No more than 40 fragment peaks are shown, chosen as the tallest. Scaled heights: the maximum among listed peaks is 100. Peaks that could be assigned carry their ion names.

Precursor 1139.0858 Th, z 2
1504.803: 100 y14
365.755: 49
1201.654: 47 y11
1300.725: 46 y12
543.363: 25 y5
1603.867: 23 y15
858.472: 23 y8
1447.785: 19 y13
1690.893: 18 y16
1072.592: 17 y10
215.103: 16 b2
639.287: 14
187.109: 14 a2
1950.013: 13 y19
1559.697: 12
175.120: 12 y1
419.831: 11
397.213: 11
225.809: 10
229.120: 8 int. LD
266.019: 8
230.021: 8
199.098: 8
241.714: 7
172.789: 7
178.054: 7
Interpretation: DVLDGSSVGFVETLEADLAALR 99%
Mods: none; Precursor error: +1.5 ppm; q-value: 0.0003; Precursor neutral mass: 2276.157 Da

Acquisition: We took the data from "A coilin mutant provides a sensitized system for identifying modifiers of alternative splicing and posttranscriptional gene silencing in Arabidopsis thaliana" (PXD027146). The origin of the sample is Arabidopsis thaliana. Sample details: strain: Col-0; material: seedlings; time: 2 weeks old. The proteins had been digested by trypsin. The peptide ions were fragmented by HCD; the mass spectrometer was Q Exactive.